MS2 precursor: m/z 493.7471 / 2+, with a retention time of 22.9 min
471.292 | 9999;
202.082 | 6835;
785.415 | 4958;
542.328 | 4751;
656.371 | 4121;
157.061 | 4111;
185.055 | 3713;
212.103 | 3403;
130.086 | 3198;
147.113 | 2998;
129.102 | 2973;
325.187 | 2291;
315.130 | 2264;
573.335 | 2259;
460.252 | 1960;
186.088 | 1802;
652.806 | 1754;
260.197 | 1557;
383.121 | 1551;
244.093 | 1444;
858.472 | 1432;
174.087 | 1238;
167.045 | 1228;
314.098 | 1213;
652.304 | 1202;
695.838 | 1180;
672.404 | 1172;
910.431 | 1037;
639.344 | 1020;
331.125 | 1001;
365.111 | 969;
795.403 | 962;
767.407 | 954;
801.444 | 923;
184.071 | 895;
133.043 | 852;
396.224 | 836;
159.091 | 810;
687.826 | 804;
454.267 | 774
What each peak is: 147.11 = y1 +K; 260.20 = y2 +I; 471.29 = y4 +PN; 542.33 = y5 +A; 656.37 = y6 +N; 785.42 = y7 +E; 202.08 = b2 +SN; 331.13 = b3 +E; 129.10 = y1-H2O; 130.09 = y1-NH3; 454.27 = y4-NH3; 639.34 = y6-NH3; 767.41 = y7-H2O; 184.07 = b2-H2O; 185.06 = b2-NH3; 314.10 = b3-NH3; 174.09 = a2; 186.09 = int(NA); 212.10 = int(PN); 244.09 = int(NE); 315.13 = int(ENA); 325.19 = int(PNI); 396.22 = int(APNI)
Peptide: SNENAPNIK
Match confidence: very high
Elemental formula: C40H67N13O16
Monoisotopic mass: 985.4829 Da
Matched intensity: 73%
Bond coverage: 6 of 8
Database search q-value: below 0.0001

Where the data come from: The protein sample was treated with trypsin for digestion. The peptide ions were fragmented by HCD; the mass spectrometer was Orbitrap Exploris 480.